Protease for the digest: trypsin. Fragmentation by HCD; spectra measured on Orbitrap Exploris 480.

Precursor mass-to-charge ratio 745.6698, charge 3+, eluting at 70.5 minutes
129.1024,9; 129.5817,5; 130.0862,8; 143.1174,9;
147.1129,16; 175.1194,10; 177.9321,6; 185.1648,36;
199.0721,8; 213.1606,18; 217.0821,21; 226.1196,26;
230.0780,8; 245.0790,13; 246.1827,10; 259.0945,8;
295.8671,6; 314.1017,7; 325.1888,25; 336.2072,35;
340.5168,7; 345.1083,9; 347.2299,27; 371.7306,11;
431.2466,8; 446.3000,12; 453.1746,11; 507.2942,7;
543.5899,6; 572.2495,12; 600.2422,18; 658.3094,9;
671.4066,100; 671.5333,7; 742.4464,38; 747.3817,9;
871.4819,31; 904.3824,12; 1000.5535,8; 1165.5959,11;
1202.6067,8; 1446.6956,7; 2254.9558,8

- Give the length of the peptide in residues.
  20 amino acid residues.

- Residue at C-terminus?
  Residue: lysine (K).

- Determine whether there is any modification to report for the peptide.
  None to report.

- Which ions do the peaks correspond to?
  147.1129  y1 +K
246.1827  y2 +V
347.2299  y3 +T
446.3000  y4 +V
671.4066  y6 +PQ
336.2072  y6²⁺
742.4464  y7 +A
371.7306  y7²⁺
871.4819  y8 +E
1202.6067  y11 +DSE
213.1606  b2 +IV
658.3094  b6
904.3824  b8 +MD
129.1024  y1-H2O
130.0862  y1-NH3
185.1648  a2
199.0721  internal DT-H2O
217.0821  internal DT
226.1196  internal PQ
230.0780  internal ND
245.0790  internal DE
259.0945  internal EE
325.1888  internal PQV
345.1083  internal NDD

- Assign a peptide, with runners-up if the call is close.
  IVNDDTMDEDSEEAPQVTVK
Match probability: 99%
Also possible: none

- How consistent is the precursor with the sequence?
  The calculated m/z is 745.6705, so the error is -0.9 ppm.